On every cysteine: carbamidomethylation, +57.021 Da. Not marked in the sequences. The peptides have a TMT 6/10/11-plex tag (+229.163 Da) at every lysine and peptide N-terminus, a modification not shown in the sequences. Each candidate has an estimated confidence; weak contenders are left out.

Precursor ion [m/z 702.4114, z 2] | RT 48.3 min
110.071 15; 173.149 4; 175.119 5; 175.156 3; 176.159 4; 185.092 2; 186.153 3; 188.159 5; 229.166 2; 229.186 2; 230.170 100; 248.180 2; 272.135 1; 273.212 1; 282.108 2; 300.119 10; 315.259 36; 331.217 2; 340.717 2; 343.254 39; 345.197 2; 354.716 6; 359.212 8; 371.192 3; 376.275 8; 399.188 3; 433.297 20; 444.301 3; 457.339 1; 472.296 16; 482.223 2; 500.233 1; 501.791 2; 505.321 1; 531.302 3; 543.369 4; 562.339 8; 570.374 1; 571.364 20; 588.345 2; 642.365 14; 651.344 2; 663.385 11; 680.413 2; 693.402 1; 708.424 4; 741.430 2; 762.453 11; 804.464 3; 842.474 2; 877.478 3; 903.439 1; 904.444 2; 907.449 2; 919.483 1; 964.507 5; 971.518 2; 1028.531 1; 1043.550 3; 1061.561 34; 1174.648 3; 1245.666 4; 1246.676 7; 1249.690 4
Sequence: LPSDVTEGK [firm, 99%]
Modifications: only the fixed ones | Formula: C56[13C]8H108N12[15N]2O20 | Precursor mass error: +0.6 ppm | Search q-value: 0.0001 | Protein: RNA-binding protein 28 (Rbm28, Q8CGC6) | Organism: Mus musculus
Fragment assignments:
y1	376.275
y2	433.297
y3	562.339
y4	663.385
y5	762.453
y6	877.478
y7	964.507
y8	1061.561
b1	343.254
b4	642.365
b5	741.430
b6	842.474
b7	971.518
b8	1028.531
y8-H2O	1043.550
a1	315.259
parent-H2O^2	693.402
int(PS)	185.092
int(PSD-H2O)	282.108
int(PSD)	300.119
int(PSDV)	399.188
int(PSDVT)	500.233
intact tag	230.170

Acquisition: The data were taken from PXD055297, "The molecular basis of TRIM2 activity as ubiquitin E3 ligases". Species in the dataset: Homo sapiens and Mus musculus. Proteins were digested with trypsin. Spectra were acquired by HCD fragmentation.